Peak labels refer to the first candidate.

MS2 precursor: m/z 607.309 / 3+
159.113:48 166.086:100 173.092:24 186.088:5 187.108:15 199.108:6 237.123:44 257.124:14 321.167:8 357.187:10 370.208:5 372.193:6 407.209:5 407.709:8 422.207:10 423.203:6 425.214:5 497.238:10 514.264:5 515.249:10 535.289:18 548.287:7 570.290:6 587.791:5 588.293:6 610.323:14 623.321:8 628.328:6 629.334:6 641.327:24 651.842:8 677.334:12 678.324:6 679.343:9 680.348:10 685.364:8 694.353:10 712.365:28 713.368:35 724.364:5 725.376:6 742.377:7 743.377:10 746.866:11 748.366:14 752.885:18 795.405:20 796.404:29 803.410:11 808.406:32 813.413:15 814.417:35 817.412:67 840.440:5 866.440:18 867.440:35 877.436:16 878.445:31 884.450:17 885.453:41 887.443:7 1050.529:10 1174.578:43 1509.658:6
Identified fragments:
159.11 a2
187.11 b2
548.29 y4
587.79 y10^2+
588.29 y10^2+ M+1
628.33 b6-18
651.84 y11^2+
677.33 y5
725.38 b7-18
748.37 y6
752.89 y13^2+
808.41 y14-18^2+
817.41 y14^2+
1174.58 y10
Top candidate: SVETTKPLSEAEEMIR 0.99
Mods: none
Elemental formula: C76H130N20O29S
Monoisotopic mass: 1818.9033 Da
Organism: Ferrimicrobium acidiphilum
Precursor neutral mass: 1818.905 Da
Termini: one end was not made by the enzyme

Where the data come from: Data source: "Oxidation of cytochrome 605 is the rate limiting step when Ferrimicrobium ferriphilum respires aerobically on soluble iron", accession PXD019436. The sample was prepared from Ferrimicrobium acidiphilum DSM 19497. Recorded for this sample: strain: DSM 19497; material: cells. Proteolysis was carried out with trypsin. Instrument: Orbitrap Fusion, HCD.